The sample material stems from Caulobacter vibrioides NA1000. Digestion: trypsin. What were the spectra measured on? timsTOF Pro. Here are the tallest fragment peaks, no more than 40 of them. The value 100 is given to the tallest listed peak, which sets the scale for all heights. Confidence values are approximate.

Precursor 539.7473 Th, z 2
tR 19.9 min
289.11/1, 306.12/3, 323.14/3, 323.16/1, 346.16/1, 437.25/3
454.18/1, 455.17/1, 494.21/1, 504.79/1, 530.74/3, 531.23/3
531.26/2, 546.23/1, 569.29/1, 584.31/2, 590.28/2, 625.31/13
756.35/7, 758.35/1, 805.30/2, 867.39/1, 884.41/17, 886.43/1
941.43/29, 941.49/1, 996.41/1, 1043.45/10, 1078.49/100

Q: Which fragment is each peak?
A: y3 +YVR (437.25), y5 +GM (625.31), y6 +M (756.35), y7 +Q (884.41), y8 +G (941.43), b3 +HGQ (323.14), b4 +M (454.18), b7 +GMY (805.30), y7-NH3 (867.39), b3-NH3 (306.12), prec-H2O²⁺ (530.74), prec-NH3²⁺ (531.23), prec (1078.49)

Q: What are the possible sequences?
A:
1) HGQMGMYVR 99%

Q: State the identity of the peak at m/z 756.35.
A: What appears at m/z 756.35 is y6, namely the last 6 residues (MGMYVR), charge 1+.